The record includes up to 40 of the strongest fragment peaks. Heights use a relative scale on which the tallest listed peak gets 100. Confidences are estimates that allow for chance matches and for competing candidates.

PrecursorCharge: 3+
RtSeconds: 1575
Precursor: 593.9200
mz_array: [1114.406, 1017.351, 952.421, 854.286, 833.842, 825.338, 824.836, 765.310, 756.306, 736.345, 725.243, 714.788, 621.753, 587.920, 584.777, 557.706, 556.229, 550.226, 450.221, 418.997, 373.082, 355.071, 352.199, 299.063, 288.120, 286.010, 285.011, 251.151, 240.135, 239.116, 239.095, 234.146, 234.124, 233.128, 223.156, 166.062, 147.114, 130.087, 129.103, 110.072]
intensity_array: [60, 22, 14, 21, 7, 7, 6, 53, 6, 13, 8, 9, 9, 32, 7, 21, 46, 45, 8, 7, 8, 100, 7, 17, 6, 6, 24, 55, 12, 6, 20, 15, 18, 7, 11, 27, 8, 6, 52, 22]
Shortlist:
1) IHTGEKPYEC[Carbamidomethyl]QEC[Carbamidomethyl]Q[Deamidated] | 45%
2) IHTGEKPYEC[Carbamidomethyl]Q[Deamidated]EC[Carbamidomethyl]Q | 45%
The doubt is over which residue is modified.
From protein: Zinc finger protein 3 homolog (ZFP3, Q96NJ6)
Protein positions: 470-483
Taxon: Homo sapiens
Measured neutral mass: 1778.738 Da
Assignments (top candidate): 725.243 (y5) | 854.286 (y6) | 1017.351 (y7) | 1114.406 (y8) | 621.753 (y9 2+) | 714.788 (y11 2+) | 765.310 (y12 2+) | 833.842 (y13 2+) | 556.229 (y13 3+) | 251.151 (b2) | 352.199 (b3) | 756.306 (y12-H2O 2+) | 824.836 (y13-H2O 2+) | 825.338 (y13-NH3 2+) | 223.156 (a2) | 587.920 (precursor-H2O 3+) | 110.072 (immonium H)

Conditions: The sample was taken from Homo sapiens. Peptide fragmentation: HCD.